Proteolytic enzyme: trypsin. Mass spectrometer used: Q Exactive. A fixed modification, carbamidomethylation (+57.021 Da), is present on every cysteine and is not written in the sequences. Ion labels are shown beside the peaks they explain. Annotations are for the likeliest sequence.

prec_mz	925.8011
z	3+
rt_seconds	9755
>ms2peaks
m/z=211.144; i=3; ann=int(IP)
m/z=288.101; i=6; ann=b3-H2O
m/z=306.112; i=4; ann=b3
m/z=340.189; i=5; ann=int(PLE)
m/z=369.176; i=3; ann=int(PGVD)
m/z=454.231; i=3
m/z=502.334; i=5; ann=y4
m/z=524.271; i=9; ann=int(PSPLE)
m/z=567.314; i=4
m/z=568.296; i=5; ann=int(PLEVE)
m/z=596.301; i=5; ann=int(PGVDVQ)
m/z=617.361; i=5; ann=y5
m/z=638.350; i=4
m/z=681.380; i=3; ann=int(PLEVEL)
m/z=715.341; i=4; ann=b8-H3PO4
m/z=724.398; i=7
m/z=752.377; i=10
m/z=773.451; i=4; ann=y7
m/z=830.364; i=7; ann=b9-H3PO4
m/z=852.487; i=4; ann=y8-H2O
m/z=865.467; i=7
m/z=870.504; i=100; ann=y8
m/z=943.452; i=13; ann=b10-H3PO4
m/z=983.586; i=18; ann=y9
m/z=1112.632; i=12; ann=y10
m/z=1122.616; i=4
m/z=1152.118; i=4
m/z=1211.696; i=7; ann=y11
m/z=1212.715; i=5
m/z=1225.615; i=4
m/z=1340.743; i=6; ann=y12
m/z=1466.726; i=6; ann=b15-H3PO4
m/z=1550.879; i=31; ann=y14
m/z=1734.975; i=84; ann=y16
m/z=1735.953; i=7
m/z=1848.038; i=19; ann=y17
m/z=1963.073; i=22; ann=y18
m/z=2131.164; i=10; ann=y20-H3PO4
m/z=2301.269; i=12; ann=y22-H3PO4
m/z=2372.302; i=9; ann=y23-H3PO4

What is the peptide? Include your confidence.
SSMAGLS(ph)VDIPSPLEVELPGVDVQKK, 95%

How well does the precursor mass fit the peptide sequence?
Expected m/z 925.8010; deviation +0.1 ppm.

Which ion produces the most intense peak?
m/z 870.504: y8, the last 8 residues (PGVDVQKK), charge 1+.